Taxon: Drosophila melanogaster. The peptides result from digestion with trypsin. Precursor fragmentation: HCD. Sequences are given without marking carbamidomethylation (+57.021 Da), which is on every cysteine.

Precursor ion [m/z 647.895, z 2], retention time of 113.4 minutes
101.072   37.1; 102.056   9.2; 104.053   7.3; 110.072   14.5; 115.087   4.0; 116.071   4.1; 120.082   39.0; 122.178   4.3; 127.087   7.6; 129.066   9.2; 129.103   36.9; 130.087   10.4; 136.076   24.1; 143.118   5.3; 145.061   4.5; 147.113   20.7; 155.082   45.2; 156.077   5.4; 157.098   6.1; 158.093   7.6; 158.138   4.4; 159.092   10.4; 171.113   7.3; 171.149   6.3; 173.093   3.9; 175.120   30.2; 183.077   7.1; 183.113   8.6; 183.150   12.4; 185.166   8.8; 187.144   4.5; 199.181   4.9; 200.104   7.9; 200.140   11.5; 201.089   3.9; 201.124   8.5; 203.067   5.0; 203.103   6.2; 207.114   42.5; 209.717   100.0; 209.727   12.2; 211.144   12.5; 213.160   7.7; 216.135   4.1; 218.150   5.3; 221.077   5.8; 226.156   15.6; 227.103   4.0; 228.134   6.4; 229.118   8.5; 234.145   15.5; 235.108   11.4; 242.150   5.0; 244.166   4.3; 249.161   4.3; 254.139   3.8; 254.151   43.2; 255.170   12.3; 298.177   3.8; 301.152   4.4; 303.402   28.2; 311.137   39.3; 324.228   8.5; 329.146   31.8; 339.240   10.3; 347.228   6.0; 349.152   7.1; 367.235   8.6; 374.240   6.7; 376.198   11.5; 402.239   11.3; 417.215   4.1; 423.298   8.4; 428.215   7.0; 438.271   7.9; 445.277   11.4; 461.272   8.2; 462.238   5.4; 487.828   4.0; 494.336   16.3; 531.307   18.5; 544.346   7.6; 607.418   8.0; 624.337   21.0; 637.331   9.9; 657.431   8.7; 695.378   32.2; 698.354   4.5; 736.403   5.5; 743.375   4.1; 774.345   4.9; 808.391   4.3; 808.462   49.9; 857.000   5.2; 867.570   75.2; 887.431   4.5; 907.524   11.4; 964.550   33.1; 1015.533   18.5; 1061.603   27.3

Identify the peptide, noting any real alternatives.
EAQVPIIVALNK (almost certain, 99%)

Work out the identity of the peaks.
101.07  imm. Q
102.06  a1
129.10  y1-H2O
130.09  y1-NH3
147.11  y1
173.09  a2
183.08  b2-H2O
201.09  b2
301.15  a3
311.14  b3-H2O
329.15  b3
374.24  y3
428.22  b4
445.28  y4
544.35  y5
657.43  y6
867.57  y8
Another precursor seems to contribute: SFPGVLAYNISK, charge 2, m/z 648.36; its peaks: y2 234.15, b2 235.11, y3 347.23, y4 461.27, y5 624.34, y6 695.38, y7 808.46, y8 907.52, y9 964.55, y10 1061.60